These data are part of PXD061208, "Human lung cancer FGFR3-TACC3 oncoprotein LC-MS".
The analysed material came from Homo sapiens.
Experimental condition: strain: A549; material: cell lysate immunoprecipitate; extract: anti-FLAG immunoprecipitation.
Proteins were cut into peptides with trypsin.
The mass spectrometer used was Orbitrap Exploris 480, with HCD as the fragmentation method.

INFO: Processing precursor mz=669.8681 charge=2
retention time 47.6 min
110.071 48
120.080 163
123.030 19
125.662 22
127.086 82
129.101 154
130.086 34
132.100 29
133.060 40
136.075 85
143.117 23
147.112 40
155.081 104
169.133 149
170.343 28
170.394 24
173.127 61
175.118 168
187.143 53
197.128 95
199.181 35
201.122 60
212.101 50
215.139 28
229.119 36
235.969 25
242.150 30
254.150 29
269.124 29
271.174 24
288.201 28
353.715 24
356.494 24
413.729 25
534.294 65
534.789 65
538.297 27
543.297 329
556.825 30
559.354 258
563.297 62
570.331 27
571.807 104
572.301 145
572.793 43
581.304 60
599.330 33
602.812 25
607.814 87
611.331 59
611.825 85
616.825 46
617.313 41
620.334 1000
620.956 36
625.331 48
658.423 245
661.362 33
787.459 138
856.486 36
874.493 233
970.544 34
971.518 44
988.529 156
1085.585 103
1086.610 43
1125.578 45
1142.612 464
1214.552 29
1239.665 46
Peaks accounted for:
127.086	int PG-CO
155.081	int PG
169.133	a2
175.118	y1
187.143	int TI-CO
197.128	b2
201.122	int EV-CO
212.101	int PN
215.139	int TI
229.119	int EV
254.150	b3
269.124	int GPN
271.174	y2-NH3
288.201	y2
534.294	y10-H2O++
534.789	y10-NH3++
543.297	y10++
559.354	y5
563.297	y11-NH3++
571.807	y11++
611.331	y12-H2O++
611.825	y12-NH3++
620.334	y12++
658.423	y6
661.362	precursor-NH3++
787.459	y7
856.486	y8-H2O
874.493	y8
971.518	y9-NH3
988.529	y9
1085.585	y10
1125.578	y11-NH3
1142.612	y11
1239.665	y12
Best match: VPGPNSEVGTILR (almost certain)
Mods: none
Elemental formula: C58H99N17O19
Theoretical neutral mass: 1337.7303 Da
Error: -6.5 ppm
Share of listed intensity explained: 73%